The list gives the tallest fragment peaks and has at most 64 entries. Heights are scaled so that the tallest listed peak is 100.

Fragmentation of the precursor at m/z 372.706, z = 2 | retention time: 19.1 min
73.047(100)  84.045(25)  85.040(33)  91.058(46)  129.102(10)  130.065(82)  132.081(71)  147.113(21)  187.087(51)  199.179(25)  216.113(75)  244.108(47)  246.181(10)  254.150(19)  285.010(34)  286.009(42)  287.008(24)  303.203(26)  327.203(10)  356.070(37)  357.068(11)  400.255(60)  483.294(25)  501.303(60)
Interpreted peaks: 129.102 = y_1-H2O+; 147.113 = y_1+; 216.113 = a_2+; 244.108 = b_2+; 246.181 = y_2+; 254.150 = internal PGV; 303.203 = y_3+; 400.255 = y_4+; 483.294 = y_5-H2O+; 501.303 = y_5+
Top hit: GWTPGVK
Certainty: 99%
Mods: none
Matched intensity: 37%
Backbone bonds with an ion: 5 of 6
Species: Homo sapiens
Precursor neutral mass: 743.397 Da
Stretches of unproven order: G1-W2

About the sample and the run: This one is from Homo sapiens. Recorded for this sample: material: neutrophil extracellular trap proteins (nuclease-released); treatment: PMA (phorbol 12-myristate 13-acetate); dose: 50 nM; time: 4 h stimulation; medium: RPMI 1640 with 2% human AB serum. Proteins were cut into peptides with trypsin. These spectra were measured on Q Exactive.